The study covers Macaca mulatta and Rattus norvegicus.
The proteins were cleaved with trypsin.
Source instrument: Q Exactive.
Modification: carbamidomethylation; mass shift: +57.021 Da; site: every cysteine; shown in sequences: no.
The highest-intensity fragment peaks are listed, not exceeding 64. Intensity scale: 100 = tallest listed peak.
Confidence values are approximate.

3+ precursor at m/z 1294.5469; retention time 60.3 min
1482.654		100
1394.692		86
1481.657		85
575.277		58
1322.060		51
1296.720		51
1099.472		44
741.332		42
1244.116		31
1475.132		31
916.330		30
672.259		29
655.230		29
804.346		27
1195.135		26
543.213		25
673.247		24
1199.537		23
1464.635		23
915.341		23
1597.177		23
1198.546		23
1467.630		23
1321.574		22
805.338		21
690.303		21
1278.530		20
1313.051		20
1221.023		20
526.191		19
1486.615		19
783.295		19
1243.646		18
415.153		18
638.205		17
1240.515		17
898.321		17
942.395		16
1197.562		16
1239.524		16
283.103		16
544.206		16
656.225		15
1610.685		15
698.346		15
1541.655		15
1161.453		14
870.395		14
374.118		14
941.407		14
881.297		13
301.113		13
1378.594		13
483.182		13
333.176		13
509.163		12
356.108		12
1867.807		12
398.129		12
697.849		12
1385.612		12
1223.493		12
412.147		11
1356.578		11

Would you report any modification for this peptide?
Yes, the peptide bears deamidation on N13.

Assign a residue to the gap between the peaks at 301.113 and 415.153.
They sit 114.040 apart, and that matches asparagine (N) (residue mass 114.043).

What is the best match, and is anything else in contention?
DQGNQEQDPNISN[+0.9840]GEEEEEKEPGEVGTHNDNQEGK
Reliability: good, 95%

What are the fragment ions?
333.18	y3 +EGK
575.28	y5 +NQ
690.30	y6 +D
804.35	y7 +N
941.41	y8 +H
1099.47	y10 +GT
1198.55	y11 +V
1481.66	y14 +PGE
741.33	y14++
1610.69	y15 +E
1221.02	y22++
1278.53	y23++ +N[+0.9840]
1322.06	y24++ +S
1378.59	y25++ +I
1541.66	y28++ +DPN
301.11	b3 +DQG
415.15	b4 +N
543.21	b5 +Q
672.26	b6 +E
915.34	b8 +QD
1239.52	b11 +PNI
1464.64	y14-NH3
1313.05	y24-H2O++
1475.13	y27-H2O++
1597.18	y29-NH3++
283.10	b3-H2O
398.13	b4-NH3
526.19	b5-NH3
655.23	b6-NH3
783.30	b7-NH3
898.32	b8-NH3
1482.65	y14 iso1

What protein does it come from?
SPARC-like protein 1 (SPARCL1, F6R2E7, Macaca mulatta), residues 187 to 221; number of other genes with the same peptide: 1.

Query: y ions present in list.
y3, y5, y6, y7, y8, y10, y11, y14, y15, y22, y23, y24, y25 and y28.

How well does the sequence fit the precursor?
The deviation from the calculated m/z of 1294.5411 is +4.5 ppm.

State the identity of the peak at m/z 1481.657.
That peak, m/z 1481.657, is y14: the last 14 residues (PGEVGTHNDNQEGK), charge 1+.